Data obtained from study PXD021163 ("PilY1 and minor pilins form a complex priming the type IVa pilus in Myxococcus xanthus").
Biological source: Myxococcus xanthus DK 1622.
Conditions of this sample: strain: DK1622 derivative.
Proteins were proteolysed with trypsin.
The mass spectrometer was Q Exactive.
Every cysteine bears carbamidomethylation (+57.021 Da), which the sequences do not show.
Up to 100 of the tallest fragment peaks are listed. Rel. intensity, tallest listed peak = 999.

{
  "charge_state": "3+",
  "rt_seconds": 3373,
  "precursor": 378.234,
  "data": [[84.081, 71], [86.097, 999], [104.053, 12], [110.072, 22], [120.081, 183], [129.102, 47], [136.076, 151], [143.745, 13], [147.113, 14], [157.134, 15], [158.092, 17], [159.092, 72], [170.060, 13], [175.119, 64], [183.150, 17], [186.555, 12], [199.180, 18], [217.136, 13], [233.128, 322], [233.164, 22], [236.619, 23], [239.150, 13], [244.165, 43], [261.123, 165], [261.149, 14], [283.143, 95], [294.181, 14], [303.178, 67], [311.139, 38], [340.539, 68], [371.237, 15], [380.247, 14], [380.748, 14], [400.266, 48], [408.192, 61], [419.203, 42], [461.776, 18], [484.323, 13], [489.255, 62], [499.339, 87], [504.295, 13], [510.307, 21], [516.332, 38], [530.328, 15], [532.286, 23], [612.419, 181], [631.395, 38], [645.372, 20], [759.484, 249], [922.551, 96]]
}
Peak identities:
84.081  Imm-K-NH3
86.097  Imm-L/I
120.081  Imm-F
129.102  y1-H2O
136.076  Imm-Y
147.113  y1
183.150  a2
233.128  internal PY-CO
244.165  y2
261.123  internal PY
283.143  internal YF-CO
311.139  internal YF
340.539  y8³⁺
380.247  y6²⁺
400.266  y3
408.192  internal PYF
461.776  y7²⁺
499.339  y4
510.307  y8²⁺
516.332  internal FLVR
612.419  y5
759.484  y6
922.551  y7
Best hit: IPYFLVRPK (firm, 99%)
Intensity explained: 82%; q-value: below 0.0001; Protein: Peptidase, S9A (Prolyl oligopeptidase) subfamily (MXAN_6811, Q1CXE5); Protein positions: 450-458; Protein's organism: Myxococcus xanthus; Measured neutral mass: 1131.680 Da; Order taken from the database: none